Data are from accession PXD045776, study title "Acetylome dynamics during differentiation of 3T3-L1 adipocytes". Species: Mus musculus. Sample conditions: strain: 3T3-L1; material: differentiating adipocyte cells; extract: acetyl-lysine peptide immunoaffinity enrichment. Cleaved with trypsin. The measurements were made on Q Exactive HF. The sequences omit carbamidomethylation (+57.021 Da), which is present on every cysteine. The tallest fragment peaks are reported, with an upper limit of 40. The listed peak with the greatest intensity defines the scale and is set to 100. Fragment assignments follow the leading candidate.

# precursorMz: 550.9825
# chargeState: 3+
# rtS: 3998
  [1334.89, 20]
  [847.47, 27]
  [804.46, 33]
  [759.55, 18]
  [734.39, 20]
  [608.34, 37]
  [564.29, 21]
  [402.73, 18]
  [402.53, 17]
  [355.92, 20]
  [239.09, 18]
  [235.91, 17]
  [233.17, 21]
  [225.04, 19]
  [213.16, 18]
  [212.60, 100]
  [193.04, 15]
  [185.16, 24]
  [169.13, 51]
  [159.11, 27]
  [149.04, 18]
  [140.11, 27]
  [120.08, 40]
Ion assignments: 608.34 (y5) | 804.46 (y7) | 402.73 (y7^2+) | 564.29 (b5) | 734.39 (b7) | 847.47 (b8) | 120.08 (immonium F)
Candidate: GGQK[+56.0262]HLGLPVFNTVK
P(correct): 40%
Alternatives: none